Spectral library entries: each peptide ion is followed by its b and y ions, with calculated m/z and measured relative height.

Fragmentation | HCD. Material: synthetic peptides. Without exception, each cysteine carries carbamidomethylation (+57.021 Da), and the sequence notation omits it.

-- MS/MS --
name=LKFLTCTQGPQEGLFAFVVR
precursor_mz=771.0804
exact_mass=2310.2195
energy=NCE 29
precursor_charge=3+
m/z;intensity;annotation
175.119;1500;y1
242.186;1801;b2
274.187;900;y2
373.256;1100;y3
389.255;1200;b3
502.339;1100;b4
520.324;3501;y4
525.276;500;b9++
573.802;400;b10++
583.322;600;y10++
591.361;4800;y5
603.386;700;b5
631.848;2100;y11++
637.832;500;b11++
660.359;700;y12++
702.353;600;b12++
724.388;600;y13++
730.864;900;b13++
738.430;10000;y6
763.417;900;b6
851.514;2500;y7
864.465;700;b7
896.459;400;b16++
905.451;500;y16++
908.535;8101;y8
992.523;1700;b8
1035.527;700;y18++
1037.578;4700;y9
1049.545;1801;b9
1099.575;500;y19++
1165.636;1000;y10
1262.689;900;y11
1274.656;500;b11
1319.711;1100;y12

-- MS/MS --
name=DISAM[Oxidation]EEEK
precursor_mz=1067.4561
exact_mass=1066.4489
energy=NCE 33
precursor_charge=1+
m/z;intensity;annotation
147.113;1300;y1
229.118;3501;b2
276.155;3701;y2
316.150;3301;b3
387.187;10000;b4
405.198;6699;y3
534.241;9302;y4
663.265;2800;b6
681.276;5298;y5
752.313;3701;y6
792.308;1600;b7
839.345;7300;y7
952.429;2400;y8

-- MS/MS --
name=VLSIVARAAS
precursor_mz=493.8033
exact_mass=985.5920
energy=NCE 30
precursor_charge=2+
m/z;intensity;annotation
106.050;400;y1
177.087;100;y2
213.160;3899;b2
287.669;100;y6++
300.192;1100;b3
344.211;100;y7++
404.225;400;y4
413.276;200;b4
475.262;1801;y5
574.331;3999;y6
687.415;1600;y7
774.447;10000;y8
810.520;100;b8
887.531;800;y9

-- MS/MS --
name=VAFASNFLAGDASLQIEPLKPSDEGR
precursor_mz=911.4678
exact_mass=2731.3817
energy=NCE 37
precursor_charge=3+
m/z;intensity;annotation
171.113;2500;b2
175.119;1300;y1
232.140;1400;y2
318.181;2300;b3
361.183;3899;y3
389.218;600;b4
476.210;200;y4
499.767;200;y9++
563.242;200;y5
564.288;300;y10++
590.293;400;b6
660.295;8701;y6
684.859;500;y12++
737.362;400;b7
741.402;400;y13++
784.918;200;y14++
788.390;1700;y7
820.436;600;y15++
877.950;200;y16++
901.474;400;y8
906.460;700;y17++
941.979;700;y18++
998.527;10000;y9
1072.055;300;y20++
1127.569;3301;y10
1172.593;200;y22++
1240.653;2200;y11
1368.712;1100;y12
1481.796;500;y13
1568.828;600;y14
1639.865;300;y15
1811.913;300;y17
1882.950;200;y18

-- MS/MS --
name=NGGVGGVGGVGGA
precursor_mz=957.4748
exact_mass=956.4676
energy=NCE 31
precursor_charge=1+
m/z;intensity;annotation
204.098;3501;y3
229.093;2800;b3
303.166;2400;y4
328.162;10000;b4
360.188;2900;y5
385.183;3501;b5
417.209;6699;y6
442.204;7300;b6
516.278;3601;y7
541.273;9800;b7
573.299;4299;y8
598.294;3301;b8
630.321;7798;y9
655.316;6001;b9
754.384;7402;b10
811.406;3401;b11
843.432;1500;y12
868.427;1500;b12